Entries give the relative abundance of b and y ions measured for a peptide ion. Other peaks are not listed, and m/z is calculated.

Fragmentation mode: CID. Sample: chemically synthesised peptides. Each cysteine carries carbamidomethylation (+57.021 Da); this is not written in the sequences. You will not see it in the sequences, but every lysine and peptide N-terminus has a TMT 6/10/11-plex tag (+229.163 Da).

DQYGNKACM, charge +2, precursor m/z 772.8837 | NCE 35
345.197=0.688 <b1>
473.256=0.312 <b2>
582.824=0.875 <b6++>
618.343=0.625 <b7++>
636.319=0.250 <b3>
693.341=0.125 <b4>
698.358=1.000 <b8++>
738.384=0.562 <y4>
807.383=0.188 <b5>
852.427=0.125 <y5>
909.448=0.500 <y6>
1072.512=0.375 <y7>
1200.570=0.438 <y8>

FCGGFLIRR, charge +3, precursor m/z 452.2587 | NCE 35
175.119=0.333 <y1>
222.656=0.048 <y3++>
279.198=0.127 <y4++>
331.220=0.079 <y2>
352.732=0.079 <y5++>
377.239=0.063 <b1>
381.243=0.048 <y6++>
409.753=0.048 <y7++>
444.304=0.175 <y3>
489.769=0.143 <y8++>
537.269=0.048 <b2>
557.388=0.095 <y4>
590.829=1.000 <b8++>
594.291=0.079 <b3>
651.312=0.540 <b4>
798.381=0.349 <b5>
911.465=0.095 <b6>
1024.549=0.048 <b7>

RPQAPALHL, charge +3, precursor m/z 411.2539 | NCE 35
269.161=0.030 <y2>
390.240=0.020 <b5++>
425.758=0.050 <b6++>
482.301=1.000 <b7++>
550.335=0.050 <y5>

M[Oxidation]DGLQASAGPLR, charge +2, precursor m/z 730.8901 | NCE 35
377.206=0.060 <b1>
385.256=0.010 <y3>
442.277=0.060 <y4>
456.767=0.020 <y9++>
485.277=0.150 <y10++>
492.233=0.320 <b2>
513.314=0.050 <y5>
549.254=0.020 <b3>
600.346=0.070 <y6>
662.338=0.060 <b4>
671.383=0.090 <y7>
790.397=0.060 <b5>
799.442=0.070 <y8>
861.434=0.060 <b6>
912.526=0.020 <y9>
948.466=0.050 <b7>
969.548=1.000 <y10>
1019.503=0.070 <b8>
1076.524=0.070 <b9>
1084.575=0.140 <y11>
1286.661=0.060 <b11>

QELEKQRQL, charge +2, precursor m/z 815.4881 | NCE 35
358.229=0.231 <b1>
416.262=0.051 <y3>
451.293=0.154 <y5++>
487.271=0.385 <b2>
515.814=0.051 <y6++>
544.320=0.077 <y4>
572.356=0.205 <y7++>
600.355=0.179 <b3>
607.861=0.179 <b6++>
636.877=0.103 <y8++>
685.911=0.872 <b7++>
729.398=1.000 <b4>
749.941=0.949 <b8++>
901.578=0.692 <y5>
1030.621=0.256 <y6>
1086.656=0.103 <b5>
1143.705=0.410 <y7>
1214.714=0.128 <b6>
1272.747=0.205 <y8>